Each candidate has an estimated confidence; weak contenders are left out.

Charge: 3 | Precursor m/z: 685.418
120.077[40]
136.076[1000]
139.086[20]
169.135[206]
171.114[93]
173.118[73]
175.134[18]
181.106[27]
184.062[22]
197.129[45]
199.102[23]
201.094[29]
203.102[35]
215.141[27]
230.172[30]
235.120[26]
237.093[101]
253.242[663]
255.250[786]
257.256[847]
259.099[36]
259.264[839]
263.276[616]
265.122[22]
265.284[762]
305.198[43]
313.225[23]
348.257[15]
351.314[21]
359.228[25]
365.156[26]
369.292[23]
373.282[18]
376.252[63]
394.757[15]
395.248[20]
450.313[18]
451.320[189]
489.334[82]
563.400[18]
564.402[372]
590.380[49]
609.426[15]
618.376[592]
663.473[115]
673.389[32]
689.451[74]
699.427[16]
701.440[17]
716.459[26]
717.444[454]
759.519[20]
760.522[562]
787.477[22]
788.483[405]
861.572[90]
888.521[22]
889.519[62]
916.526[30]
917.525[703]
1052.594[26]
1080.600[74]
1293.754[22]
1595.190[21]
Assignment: (tmtpro)-ALEVAEYLTPVLK(tmtpro) (99%)
Mods: a TMTpro tag on the N-terminus and a TMTpro tag on K13 | Calculated mass: 2053.2320 Da | Bonds covered: 12 of 12 | Protein's organism: Cricetulus griseus | Stretches of unproven order: none
Annotation: 136.076 -> imm Y | 169.135 -> int PV-CO | 171.114 -> int VA | 197.129 -> int PV | 215.141 -> int LT | 348.257 -> a1 | 376.252 -> b1 | 451.320 -> y1 | 489.334 -> b2 | 564.402 -> y2 | 590.380 -> a3 | 618.376 -> b3 | 663.473 -> y3 | 689.451 -> a4 | 699.427 -> b4-H2O | 717.444 -> b4 | 760.522 -> y4 | 788.483 -> b5 | 861.572 -> y5 | 917.525 -> b6 | 1052.594 -> a7 | 1080.600 -> b7

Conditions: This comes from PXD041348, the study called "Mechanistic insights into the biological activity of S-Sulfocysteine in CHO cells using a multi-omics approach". This sample is of Cricetulus griseus origin. Sample details: run type: fraction series; strain: CHO-K1 GS; material: cells; extract: tryptic peptides, high pH reversed-phase fraction; fraction: fraction 3. The enzyme used for digestion was trypsin. Instrument of acquisition: timsTOF Pro.